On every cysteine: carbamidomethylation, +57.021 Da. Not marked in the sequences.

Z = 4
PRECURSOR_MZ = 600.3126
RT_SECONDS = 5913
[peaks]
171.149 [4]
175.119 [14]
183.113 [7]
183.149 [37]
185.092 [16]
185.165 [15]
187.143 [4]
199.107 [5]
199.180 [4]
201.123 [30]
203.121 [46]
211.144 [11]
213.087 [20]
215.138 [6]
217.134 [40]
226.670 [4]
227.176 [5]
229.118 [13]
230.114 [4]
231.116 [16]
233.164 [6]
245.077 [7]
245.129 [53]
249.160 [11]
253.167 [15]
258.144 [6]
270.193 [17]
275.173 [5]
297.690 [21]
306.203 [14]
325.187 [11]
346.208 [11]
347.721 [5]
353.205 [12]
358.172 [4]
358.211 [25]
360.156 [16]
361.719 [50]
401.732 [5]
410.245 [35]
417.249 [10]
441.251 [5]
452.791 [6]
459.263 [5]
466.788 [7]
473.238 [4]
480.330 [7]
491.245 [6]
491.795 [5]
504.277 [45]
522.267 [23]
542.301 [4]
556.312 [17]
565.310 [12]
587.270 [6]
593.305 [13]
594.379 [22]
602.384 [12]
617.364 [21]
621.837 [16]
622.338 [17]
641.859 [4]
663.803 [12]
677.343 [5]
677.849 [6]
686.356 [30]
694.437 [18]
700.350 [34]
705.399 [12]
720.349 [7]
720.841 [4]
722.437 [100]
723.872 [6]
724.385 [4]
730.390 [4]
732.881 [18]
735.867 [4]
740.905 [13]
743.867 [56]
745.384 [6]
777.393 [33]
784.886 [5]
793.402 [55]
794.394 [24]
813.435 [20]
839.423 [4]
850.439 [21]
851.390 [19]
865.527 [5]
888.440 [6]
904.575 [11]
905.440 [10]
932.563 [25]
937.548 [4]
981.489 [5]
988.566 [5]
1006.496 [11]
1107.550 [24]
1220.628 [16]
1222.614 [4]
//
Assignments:
175.119,y1
491.795,y8²⁺
556.312,y9²⁺
621.837,y10²⁺
686.356,y11²⁺
743.867,y12²⁺
793.402,y13²⁺
258.144,b2
587.270,b5
700.350,b6
813.435,b7
358.172,y3-NH3
677.343,y11-H2O²⁺
677.849,y11-NH3²⁺
784.886,y13-NH3²⁺
622.338,y10²⁺ iso1
ID: KEDVDLIVDEMEIQRPLAER
Estimated probability: 99%
Monoisotopic mass: 2397.2210 Da
Mass error: +0.1 ppm
Backbone bonds with an ion: 10 of 19
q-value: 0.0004

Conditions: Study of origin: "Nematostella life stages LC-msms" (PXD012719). In terms of species, the sample is from Nematostella vectensis. Proteolytic enzyme: trypsin. Measured on Q Exactive (HCD).